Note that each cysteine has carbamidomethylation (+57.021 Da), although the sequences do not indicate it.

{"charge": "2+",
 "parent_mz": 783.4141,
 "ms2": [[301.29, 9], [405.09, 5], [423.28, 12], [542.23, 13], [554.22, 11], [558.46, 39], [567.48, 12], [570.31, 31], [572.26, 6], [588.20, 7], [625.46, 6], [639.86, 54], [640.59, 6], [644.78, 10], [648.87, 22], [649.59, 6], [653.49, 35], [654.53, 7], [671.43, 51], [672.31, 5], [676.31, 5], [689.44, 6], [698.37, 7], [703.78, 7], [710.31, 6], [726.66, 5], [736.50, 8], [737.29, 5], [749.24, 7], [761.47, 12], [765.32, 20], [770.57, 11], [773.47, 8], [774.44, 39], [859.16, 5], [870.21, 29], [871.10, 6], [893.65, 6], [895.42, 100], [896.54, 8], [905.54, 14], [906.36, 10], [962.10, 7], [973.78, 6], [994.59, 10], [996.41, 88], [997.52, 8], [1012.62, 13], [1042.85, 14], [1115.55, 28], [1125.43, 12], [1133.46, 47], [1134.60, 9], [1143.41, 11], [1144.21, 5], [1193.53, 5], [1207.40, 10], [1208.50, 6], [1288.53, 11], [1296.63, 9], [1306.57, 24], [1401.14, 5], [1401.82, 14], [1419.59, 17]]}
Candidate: LGVYHTPMIMYIK
Confidence: very high
Close rivals: none found
Molecular formula: C74H116N16O17S2; Monoisotopic mass: 1564.8146 Da; Mass error: -0.6 ppm; Backbone bonds with an ion: 9 of 12; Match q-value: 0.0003; Precursor neutral mass: 1564.814 Da
Peak annotations:
  423.28 y3+
  554.22 y4+
  895.42 y7+
  996.41 y8+
  1133.46 y9+
  567.48 y9++
  1296.63 y10+
  648.87 y10++
  698.37 y11++
  570.31 b5+
  671.43 b6+
  1012.62 b9+
  1143.41 b10+
  1306.57 b11+
  1419.59 b12+
  558.46 y9-H2O++
  639.86 y10-H2O++
  689.44 y11-H2O++
  994.59 b9-H2O+
  1125.43 b10-H2O+
  1288.53 b11-H2O+
  1401.82 b12-H2O+
  542.23 a5+
  1115.55 y9-H2O+ or a10+
  774.44 precursor-H2O++
  672.31 b6+ 13C
  896.54 y7+ 13C
  997.52 y8+ 13C
  1134.60 y9+ 13C
  1144.21 b10+ 13C

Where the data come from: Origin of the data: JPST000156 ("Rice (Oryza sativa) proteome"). The origin of the sample is Oryza sativa. Shotgun proteogenomics of undifferentiated cultured rice cells to build a proteome database that maps peptides to the rice genome and finds novel gene features. Tryptic digests were analysed unfractionated or after strong cation exchange or isoelectric focusing fractionation. Experimental condition: material: undifferentiated cultured cells; extract: tryptic digest. Digested with trypsin. Source instrument: LTQ Orbitrap. Fragment tolerance: 0.5 m/z.